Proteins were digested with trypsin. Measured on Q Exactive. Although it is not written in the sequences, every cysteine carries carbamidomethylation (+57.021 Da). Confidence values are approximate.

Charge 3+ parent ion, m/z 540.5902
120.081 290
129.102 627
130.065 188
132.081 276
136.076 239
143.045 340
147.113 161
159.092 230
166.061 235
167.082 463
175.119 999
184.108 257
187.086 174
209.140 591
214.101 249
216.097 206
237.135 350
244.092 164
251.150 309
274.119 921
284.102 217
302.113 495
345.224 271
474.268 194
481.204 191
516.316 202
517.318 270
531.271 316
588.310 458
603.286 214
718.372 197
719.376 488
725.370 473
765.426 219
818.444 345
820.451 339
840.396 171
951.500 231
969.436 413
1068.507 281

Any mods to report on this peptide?
None.

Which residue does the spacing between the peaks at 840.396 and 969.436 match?
Here the gap is 129.040, a match for glutamate (E) with its residue mass of 129.043.

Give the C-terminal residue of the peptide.
Arginine (R).

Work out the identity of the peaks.
175.119 = y1 +R, 345.224 = y3 +AV, 474.268 = y4 +E, 588.310 = y5 +N, 725.370 = y6 +H, 840.396 = y7 +D, 969.436 = y8 +E, 1068.507 = y9 +V, 603.286 = y10^2+ +H, 302.113 = b2 +DW, 284.102 = b2-18, 274.119 = a2, 209.140 = int HV-28, 216.097 = int NE-28, 237.135 = int HV, 244.092 = int NE, 251.150 = int IH, 481.204 = int HVED, 159.092 = imm(W)

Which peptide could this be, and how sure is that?
DWIHVEDHNEAVR, near certain

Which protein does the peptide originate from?
dTDP-glucose 4,6-dehydratase (rfbB, Q73MR6), residues 233 to 245.

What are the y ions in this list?
y1, y3, y4, y5, y6, y7, y8, y9 and y10.

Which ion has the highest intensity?
m/z 175.119 = y1; the last residue (R), charge 1+.